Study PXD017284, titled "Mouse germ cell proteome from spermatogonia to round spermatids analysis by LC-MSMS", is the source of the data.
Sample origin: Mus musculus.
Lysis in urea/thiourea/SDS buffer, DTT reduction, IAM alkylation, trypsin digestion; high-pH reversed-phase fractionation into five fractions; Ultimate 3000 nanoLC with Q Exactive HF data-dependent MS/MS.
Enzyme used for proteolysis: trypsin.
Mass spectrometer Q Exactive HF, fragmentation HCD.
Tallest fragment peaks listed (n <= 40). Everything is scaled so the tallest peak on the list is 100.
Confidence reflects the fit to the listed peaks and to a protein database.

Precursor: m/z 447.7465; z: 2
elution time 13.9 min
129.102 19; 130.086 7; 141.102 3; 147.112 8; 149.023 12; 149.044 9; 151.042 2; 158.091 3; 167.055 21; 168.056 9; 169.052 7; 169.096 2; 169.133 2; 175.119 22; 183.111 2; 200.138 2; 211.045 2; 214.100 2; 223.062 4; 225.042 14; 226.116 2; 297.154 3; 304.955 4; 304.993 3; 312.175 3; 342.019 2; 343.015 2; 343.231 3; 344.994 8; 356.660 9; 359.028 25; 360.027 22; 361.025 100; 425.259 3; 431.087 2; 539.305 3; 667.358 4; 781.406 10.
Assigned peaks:
175.119 → y1
312.175 → y2
425.259 → y3
539.305 → y4
667.358 → y5
781.406 → y6
158.091 → y1-NH3
200.138 → a2
Best match: INQNLHR
Chance of being right: 90%
Modifications: none; Formula: C37H63N15O11; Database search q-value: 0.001; Protein match: Ubiquitin conjugation factor E4 A (Ube4a, E9Q735); Taxon: Mus musculus; Order taken from the database: none